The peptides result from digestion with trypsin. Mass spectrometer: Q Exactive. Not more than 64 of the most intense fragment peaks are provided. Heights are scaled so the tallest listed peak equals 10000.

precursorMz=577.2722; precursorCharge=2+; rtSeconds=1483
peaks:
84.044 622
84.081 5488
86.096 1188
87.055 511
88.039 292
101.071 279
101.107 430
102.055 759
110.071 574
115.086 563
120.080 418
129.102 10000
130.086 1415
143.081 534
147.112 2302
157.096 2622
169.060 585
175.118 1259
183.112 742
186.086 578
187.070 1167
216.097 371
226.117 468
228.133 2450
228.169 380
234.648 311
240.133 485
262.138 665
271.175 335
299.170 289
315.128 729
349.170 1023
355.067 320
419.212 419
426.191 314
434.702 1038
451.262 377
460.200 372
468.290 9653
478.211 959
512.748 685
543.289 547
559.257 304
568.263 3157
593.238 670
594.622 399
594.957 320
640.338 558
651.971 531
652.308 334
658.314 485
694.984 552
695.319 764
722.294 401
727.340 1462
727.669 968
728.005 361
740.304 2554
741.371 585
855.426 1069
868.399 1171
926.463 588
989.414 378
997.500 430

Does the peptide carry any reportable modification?
No, nothing to report.

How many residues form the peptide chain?
Number of residues: 10.

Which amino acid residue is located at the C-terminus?
Lysine (K)

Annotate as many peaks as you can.
147.112 is y1; 262.138 is y2; 349.170 is y3; 478.211 is y4; 593.238 is y5; 740.304 is y6; 868.399 is y7; 434.702 is y7^2+; 512.748 is y9^2+; 187.070 is b2; 129.102 is y1-H2O; 130.086 is y1-NH3; 460.200 is y4-H2O; 722.294 is y6-H2O; 426.191 is y7-NH3^2+; 169.060 is b2-H2O; 543.289 is b5-H2O; 658.314 is b6-H2O; 989.414 is b9-H2O; 102.055 is a1; 568.263 is p-H2O^2+; 84.044 is immonium E-H2O; 84.081 is immonium K-NH3; 88.039 is immonium D; 101.107 is immonium K; 120.080 is immonium F

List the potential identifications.
- EGVKFDESDK | secure
Likely also present: GVAANTGDPPVR, 2+, precursor 577.30. Ions: 157.096 is b2; 175.118 is y1; 228.133 is b3; 299.170 is b4; 468.290 is y4; 640.338 is y6; 855.426 is y8; 926.463 is y9; 997.500 is y10